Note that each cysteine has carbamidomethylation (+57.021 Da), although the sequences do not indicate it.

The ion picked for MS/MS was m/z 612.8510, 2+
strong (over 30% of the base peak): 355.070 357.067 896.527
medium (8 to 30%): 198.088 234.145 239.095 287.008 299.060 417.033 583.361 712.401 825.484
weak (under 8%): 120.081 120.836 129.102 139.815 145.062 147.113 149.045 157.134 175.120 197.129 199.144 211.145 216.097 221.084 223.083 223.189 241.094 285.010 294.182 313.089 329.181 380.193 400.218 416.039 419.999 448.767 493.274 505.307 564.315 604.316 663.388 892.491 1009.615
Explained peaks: 147.11 -> y_1 | 234.15 -> y_2 | 583.36 -> y_5 | 712.40 -> y_6 | 825.48 -> y_7 | 896.53 -> y_8 | 448.77 -> y_8++ | 1009.62 -> y_9 | 505.31 -> y_9++ | 145.06 -> b_2 | 216.10 -> b_3 | 329.18 -> b_4 | 400.22 -> b_5 | 892.49 -> b_9 | 129.10 -> y_1-H2O | 198.09 -> b_3-H2O | 380.19 -> internal LEH
Proposed sequence: GSALALEHLVSK
Confidence: 99%
Modified residues: none
Elemental formula: C54H93N15O17
Theoretical neutral mass: 1223.6874 Da
Explained intensity: 33%
Bonds covered: 9 of 11
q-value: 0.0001
Source protein: Condensin complex subunit 1 (LOC113499036, A0A7E5W3F9)
Residues: 703-714
Organism: Trichoplusia ni
Measured neutral mass: 1223.687 Da
Order not fixed by the main ion series: G1-S2, H8-L9

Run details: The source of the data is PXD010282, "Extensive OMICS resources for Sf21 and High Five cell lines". Species listed for the study: Spodoptera frugiperda and Trichoplusia ni. Recorded for this sample: strain: High Five; material: cells; extract: tryptic peptides, high pH reversed-phase prefractionated; method: MaxQuant Andromeda peak list, HCD FTMS. Protease used: trypsin. Fragments with a clear isotope pattern were recalculated as singly charged ions.